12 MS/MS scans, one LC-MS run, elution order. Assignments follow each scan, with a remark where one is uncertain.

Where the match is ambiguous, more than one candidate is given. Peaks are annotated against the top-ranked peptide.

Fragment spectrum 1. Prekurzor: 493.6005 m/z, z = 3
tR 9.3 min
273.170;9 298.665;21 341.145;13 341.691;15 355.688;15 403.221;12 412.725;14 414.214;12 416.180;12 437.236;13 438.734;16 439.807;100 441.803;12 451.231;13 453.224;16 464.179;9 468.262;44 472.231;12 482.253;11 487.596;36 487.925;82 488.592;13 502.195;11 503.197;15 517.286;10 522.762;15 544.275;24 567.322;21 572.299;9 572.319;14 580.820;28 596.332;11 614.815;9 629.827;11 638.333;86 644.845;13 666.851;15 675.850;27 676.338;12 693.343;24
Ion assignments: y5 544.275; b4 596.332; b4++ 298.665; b5++ 355.688; b7++ 468.262; b9++ 580.820; b10++ 638.333; b11++ 666.851; b5-NH3 693.343; b9-NH3++ 572.299; b10-NH3++ 629.827; parent-H2O+++ 487.596; parent-NH3+++ 487.925; internal-PEN 341.145
Possible identities:
  [+57.0215]-RRPENPKPQDGK: 35%
  RRPE[+57.0215]NPKPQDGK: 10%
  none of these: 55%

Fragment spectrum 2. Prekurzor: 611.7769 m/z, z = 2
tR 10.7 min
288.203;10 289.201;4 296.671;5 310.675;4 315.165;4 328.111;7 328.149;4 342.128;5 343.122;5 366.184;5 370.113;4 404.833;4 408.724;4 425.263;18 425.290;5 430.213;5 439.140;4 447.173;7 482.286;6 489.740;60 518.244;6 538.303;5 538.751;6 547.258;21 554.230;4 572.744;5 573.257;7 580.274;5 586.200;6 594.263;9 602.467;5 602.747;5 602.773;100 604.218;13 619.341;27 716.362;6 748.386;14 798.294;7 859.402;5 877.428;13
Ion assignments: y2 288.203; y3 425.263; y4 619.341; y5 748.386; y6 877.428; y7++ 489.740; y8++ 547.258; b5 604.218; b6 798.294; y5-NH3++ 366.184; y6-H2O 859.402; y6-H2O++ 430.213; y8-NH3++ 538.751; b3-H2O 328.111; b5-H2O 586.200; parent-H2O++ 602.773
Possible identities:
  EDTEEH[+57.0215]HLR: 70%
  none of these: 30%

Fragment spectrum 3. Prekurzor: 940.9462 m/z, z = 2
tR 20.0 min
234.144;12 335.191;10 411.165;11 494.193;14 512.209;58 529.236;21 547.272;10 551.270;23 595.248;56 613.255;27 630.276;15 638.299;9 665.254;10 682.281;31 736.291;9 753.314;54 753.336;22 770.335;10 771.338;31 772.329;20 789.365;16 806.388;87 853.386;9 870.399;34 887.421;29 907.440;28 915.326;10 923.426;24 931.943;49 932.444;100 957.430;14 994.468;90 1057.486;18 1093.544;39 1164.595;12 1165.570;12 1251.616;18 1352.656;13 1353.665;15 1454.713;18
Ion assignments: y2 234.144; y3 335.191; y5 551.270; y6 638.299; y8 806.388; y9 907.440; y10 994.468; y11 1093.544; y11++ 547.272; y13 1251.616; y14 1352.656; b4 529.236; b5 630.276; b8 887.421; y8-NH3 789.365; b3-NH3 411.165; b4-NH3 512.209; b5-NH3 613.255; b7-H2O 770.335; b7-NH3 771.338; b8-NH3 870.399; b9-NH3 957.430; b10-H2O 1057.486; parent-H2O++ 931.943; parent-NH3++ 932.444; y14 13C 1353.665
Possible identities:
  [+57.0215]-QNQTTSAVSTPASSETSK: 50%
  none of these: 50%

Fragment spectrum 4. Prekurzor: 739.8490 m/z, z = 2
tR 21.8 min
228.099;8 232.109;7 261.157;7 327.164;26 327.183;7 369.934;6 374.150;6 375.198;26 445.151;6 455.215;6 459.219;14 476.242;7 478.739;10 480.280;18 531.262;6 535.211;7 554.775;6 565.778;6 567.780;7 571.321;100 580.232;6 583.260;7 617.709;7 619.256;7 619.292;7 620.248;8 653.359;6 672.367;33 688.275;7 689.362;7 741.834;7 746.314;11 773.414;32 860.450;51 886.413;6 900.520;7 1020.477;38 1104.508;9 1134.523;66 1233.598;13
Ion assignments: y3 375.198; y5 571.321; y6 672.367; y7 773.414; y8 860.450; y9 1020.477; y10 1134.523; y11 1233.598; b4 459.219; b5 619.256; b10 1104.508; b2-H2O 228.099; b3-H2O 327.164; b6-H2O 688.275; internal-VNC[+57.0215] 374.150
Possible identities:
  [+57.0215]-STVNC[+57.0215]STTPVAER: 70%
  none of these: 30%

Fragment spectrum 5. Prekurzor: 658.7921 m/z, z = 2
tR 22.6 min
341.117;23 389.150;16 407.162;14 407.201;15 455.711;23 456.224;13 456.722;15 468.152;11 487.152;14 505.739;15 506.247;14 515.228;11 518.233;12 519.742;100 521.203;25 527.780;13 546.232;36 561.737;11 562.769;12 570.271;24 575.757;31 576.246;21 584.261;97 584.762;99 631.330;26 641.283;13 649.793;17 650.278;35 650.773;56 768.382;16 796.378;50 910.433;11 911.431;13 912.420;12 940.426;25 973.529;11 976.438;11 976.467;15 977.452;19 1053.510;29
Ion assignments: y3 407.162; y4 521.203; y8++ 515.228; b4 546.232; b6 796.378; b7 910.433; b7++ 455.711; b8++ 519.742; b9++ 584.261; y3-H2O 389.150; b9-NH3++ 575.757; a6 768.382; parent-H2O++ 649.793; parent-NH3++ 650.278; b9++ 13C 584.762
Possible identities:
  RMEELHNQEM: 99%
Formula: C52H85N17O19S2
Mass error: +3.6 ppm
Order taken from the database: R1-M2, L5-H6

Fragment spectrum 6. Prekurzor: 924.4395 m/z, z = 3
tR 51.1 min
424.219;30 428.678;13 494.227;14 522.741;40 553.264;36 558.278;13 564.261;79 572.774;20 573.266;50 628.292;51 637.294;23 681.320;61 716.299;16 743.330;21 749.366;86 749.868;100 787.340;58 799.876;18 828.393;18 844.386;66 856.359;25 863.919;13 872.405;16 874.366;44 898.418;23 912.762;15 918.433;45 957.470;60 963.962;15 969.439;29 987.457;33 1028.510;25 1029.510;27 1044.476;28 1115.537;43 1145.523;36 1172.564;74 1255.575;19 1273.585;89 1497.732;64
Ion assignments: y6 716.299; y7 787.340; y9 1028.510; b7 844.386; b8 957.470; b15++ 872.405; b4-CH4SO 424.219; b5-CH4SO 553.264; parent-H2O+++ 918.433; y9 13C 1029.510
Possible identities:
  DM[+15.9949]KPENLLC[+57.0215]MGPELVKIADFGLAR with a calcium ion in place of two protons (+37.947 Da); the site is not settled: 40%
  none of these: 60%

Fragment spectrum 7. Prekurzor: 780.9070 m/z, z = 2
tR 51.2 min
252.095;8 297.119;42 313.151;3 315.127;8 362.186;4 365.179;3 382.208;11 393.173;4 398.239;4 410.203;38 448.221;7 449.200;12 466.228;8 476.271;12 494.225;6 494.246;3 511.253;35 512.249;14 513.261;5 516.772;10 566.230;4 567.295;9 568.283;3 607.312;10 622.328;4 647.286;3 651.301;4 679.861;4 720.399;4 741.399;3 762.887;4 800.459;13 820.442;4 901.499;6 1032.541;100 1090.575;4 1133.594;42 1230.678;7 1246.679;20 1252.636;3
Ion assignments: y4 476.271; y5 607.312; y6 720.399; y9 1032.541; y9++ 516.772; y10 1133.594; y10++ 567.295; y11 1246.679; b2 315.127; b2-H2O 297.119; b3-H2O 410.203; b4-H2O 511.253; internal-PSQ 313.151
Possible identities:
  E[+57.0215]QLTPSQIMSLEK: 30%
  [+57.0215]-EQLTPSQIMSLEK: 25%
  none of these: 45%

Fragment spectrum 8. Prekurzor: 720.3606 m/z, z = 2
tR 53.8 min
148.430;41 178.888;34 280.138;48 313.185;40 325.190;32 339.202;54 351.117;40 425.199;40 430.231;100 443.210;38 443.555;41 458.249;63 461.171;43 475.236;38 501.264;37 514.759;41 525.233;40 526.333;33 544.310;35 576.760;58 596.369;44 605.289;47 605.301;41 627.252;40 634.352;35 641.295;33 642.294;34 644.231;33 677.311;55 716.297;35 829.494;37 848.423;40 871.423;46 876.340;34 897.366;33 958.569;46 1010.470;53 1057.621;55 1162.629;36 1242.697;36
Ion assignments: y4 430.231; b4 443.210; b6 677.311; b9 1010.470; b4-H2O 425.199
Possible identities:
  EIAEAYLGYPVTN: 35%
  none of these: 65%

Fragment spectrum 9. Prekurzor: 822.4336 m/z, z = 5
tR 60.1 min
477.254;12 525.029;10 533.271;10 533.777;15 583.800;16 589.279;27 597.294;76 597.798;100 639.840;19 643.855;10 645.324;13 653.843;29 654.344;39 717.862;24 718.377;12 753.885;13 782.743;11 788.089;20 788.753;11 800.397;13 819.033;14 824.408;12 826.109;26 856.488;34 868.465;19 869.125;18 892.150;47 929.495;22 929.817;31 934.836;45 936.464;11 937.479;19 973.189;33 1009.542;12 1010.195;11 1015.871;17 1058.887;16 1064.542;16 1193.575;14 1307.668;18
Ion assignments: y8 856.488; y21+++ 788.089; y23+++ 868.465; y24+++ 892.150; y25+++ 934.836; b7 936.464; b8 1064.542; b9 1193.575; b9++ 597.294; b10++ 653.843; b11++ 717.862; b10-NH3++ 645.324; parent-NH3^5 819.033; b9++ 13C 597.798; b10++ 13C 654.344
Possible identities:
  KLH[+57.0215]EEEIQELQAQIQEQHVQIDVDVSKPDLTAALR: 20%
  [+57.0215]-KLHEEEIQELQAQIQEQHVQIDVDVSKPDLTAALR: 5%
  none of these: 75%

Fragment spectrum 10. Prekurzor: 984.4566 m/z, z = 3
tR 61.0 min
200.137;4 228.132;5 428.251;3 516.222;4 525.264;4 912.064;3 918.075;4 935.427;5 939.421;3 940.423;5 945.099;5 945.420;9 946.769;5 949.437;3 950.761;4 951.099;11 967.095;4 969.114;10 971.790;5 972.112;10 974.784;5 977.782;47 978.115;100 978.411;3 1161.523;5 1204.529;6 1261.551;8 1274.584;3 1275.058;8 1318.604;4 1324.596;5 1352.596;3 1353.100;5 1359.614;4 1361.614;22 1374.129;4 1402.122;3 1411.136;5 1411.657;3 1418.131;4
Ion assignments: y12 1204.529; y13 1261.551; y18++ 978.411; b5 516.222; b25++ 1374.129; parent-H2O+++ 978.115
Possible identities:
  GSSFHRIIPQFMC[+57.0215]QGGDFTNHNGTGGK as its M+1 isotope: 60%
  none of these: 40%

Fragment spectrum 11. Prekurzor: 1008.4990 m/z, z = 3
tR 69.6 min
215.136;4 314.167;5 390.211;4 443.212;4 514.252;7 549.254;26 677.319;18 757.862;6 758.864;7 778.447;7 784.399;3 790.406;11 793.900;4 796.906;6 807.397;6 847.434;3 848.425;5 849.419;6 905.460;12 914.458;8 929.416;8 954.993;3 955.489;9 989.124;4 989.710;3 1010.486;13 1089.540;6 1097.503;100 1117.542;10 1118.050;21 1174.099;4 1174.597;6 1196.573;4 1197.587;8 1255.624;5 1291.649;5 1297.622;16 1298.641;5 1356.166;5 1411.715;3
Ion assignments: no ion series assigned
Possible identities: not identified

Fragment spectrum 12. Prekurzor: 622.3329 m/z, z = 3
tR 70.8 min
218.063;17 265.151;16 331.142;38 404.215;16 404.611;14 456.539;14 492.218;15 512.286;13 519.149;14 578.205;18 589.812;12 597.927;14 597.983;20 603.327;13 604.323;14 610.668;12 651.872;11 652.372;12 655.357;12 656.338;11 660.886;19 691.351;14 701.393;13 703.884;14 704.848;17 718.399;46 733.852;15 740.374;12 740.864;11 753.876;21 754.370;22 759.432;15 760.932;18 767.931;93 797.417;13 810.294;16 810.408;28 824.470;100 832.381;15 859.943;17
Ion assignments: no ion series assigned
Possible identities: no confident match

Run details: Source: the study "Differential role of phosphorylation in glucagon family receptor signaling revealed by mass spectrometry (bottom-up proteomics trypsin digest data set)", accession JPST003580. Origin (species): Homo sapiens. Sample conditions: strain: FreeStyle 293-F; material: cells; treatment: biotinylated GCGR antagonist; dose: 1 µM; time: 10 min. The peptides result from digestion with trypsin.